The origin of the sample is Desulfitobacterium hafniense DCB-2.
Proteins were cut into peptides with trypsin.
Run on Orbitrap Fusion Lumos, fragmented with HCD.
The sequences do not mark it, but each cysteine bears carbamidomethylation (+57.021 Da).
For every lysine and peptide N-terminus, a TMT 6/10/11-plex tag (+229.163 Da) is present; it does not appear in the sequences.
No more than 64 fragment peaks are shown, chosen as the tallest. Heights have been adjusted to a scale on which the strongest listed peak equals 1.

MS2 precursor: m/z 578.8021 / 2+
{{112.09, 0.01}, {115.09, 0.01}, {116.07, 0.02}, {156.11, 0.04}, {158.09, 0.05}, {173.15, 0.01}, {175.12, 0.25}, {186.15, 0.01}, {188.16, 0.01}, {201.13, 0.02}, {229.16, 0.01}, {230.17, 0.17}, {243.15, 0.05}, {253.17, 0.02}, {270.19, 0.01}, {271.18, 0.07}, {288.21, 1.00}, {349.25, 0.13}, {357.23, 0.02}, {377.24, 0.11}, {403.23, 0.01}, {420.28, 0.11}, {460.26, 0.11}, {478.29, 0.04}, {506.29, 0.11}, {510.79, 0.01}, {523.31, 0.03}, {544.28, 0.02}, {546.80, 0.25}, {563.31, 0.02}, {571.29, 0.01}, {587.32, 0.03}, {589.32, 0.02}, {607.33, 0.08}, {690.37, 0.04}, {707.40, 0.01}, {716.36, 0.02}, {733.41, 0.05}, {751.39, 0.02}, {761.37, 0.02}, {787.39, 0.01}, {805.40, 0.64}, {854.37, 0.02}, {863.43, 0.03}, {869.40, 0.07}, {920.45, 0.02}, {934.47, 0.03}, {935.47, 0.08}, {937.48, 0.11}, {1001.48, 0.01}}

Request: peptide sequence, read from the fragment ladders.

The uncharged mass of the precursor at m/z 578.8021 (2+) is 1155.590 Da.

y series, C-terminal end first, starting from the mass of water plus a proton (19.018):
y1 175.12: +156.10 = R
y2 288.21: +113.09 = L/I
y3 403.23: +115.02 = D
From: last y ion; to: whole peptide (MH+); difference: 753.37 = a gap (residues unknown)

b series, read from the N-terminus, starting from a proton (1.007):
b1 377.24: +376.23 = F with the terminal +229.16
b2 506.29: +129.05 = E
b3 607.33: +101.04 = T
b5 869.40: +262.07 = a gap that could be D + M(+15.99), or M + M
From the final b ion to the whole peptide (MH+ minus water): 269.19 = a gap that could be L/I + R

Between the cleavages of b 607.33 and y 403.23, by the precursor mass: 147.04 = M(+15.99)

The spectrum is assigned to FETM(ox)DIR, calculated mass 1155.580 Da. The steps do not tell L from I, so the letters chosen there are not shown by the ladders.

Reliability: 99%
Peak annotations:
y1: 175.12
y2: 288.21
y3: 403.23
b1: 377.24
b2: 506.29
b3: 607.33
b5: 869.40
y1-NH3: 158.09
y2-H2O: 270.19
y2-NH3: 271.18
y5-CH4SO: 587.32
y6-CH4SO: 716.36
b3-H2O: 589.32
b4-CH4SO: 690.37
b5-CH4SO: 805.40
a1: 349.25
a2: 478.29
prec-CH4SO++: 546.80
immonium R-NH3: 112.09
cleaved tag: 230.17